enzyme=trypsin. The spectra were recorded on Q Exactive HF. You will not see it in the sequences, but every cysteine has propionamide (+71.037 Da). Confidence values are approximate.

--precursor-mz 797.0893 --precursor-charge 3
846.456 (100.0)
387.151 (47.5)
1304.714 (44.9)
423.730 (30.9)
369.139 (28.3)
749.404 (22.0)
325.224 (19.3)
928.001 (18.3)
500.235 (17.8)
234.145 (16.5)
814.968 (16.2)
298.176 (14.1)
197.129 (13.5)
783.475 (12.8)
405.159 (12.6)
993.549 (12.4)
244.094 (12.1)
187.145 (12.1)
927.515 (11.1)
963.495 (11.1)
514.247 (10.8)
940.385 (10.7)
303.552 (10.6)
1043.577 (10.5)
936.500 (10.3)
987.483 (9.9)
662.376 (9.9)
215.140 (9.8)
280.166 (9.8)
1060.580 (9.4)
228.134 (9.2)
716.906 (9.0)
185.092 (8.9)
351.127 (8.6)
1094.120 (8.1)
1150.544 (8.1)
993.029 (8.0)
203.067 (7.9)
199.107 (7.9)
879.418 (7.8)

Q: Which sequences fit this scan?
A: DSTTIQDPVKPFTLPSLTDVSK
Confidence in the match: secure

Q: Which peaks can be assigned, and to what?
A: int PS (185.09); int TI-CO (187.15); int PV (197.13); b2 (203.07); int TI (215.14); y2 (234.15); int QD (244.09); int LPS-H2O (280.17); int LPS (298.18); int PVK (325.22); b4-H2O (387.15); b4 (405.16); y8²⁺ (423.73); b5-H2O (500.24); y6 (662.38); y13²⁺ (716.91); y7 (749.40); y15²⁺ (814.97); y8 (846.46); y17-H2O²⁺ (927.52); y17-NH3²⁺ (928.00); y17²⁺ (936.50); y19²⁺ (1043.58); y10 (1060.58); y20²⁺ (1094.12); y12 (1304.71)

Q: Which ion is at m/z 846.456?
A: The signal at m/z 846.456 corresponds to y8, namely the last 8 residues (PSLTDVSK), charge 1+.

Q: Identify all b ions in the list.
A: b2 and b4.